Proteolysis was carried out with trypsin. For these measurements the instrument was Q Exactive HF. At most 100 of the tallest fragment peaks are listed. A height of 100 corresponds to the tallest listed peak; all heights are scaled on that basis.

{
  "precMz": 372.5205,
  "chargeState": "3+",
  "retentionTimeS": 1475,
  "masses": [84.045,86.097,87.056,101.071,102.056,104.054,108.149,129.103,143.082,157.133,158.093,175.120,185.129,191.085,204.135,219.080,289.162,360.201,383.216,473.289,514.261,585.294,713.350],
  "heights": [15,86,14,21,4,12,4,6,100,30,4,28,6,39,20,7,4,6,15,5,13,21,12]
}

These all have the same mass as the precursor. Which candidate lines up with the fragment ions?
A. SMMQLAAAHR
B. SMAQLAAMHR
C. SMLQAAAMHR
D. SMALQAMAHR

Option D: SMALQAMAHR. Ion matches (b and y): 3 for A, 4 for B, 4 for C and 6 for D.

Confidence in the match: 0.99
Peak identities: {"imm(Q-NH3)": 84.045, "imm(L/I)": 86.097, "imm(Q)": 101.071, "imm(M)": 104.054, "int(AL-CO)": 157.133, "y1-NH3": 158.093, "y1": 175.120, "int(AL)": 185.129, "a2": 191.085, "b2": 219.080, "y3": 383.216, "y4": 514.261, "y5": 585.294, "y6": 713.350}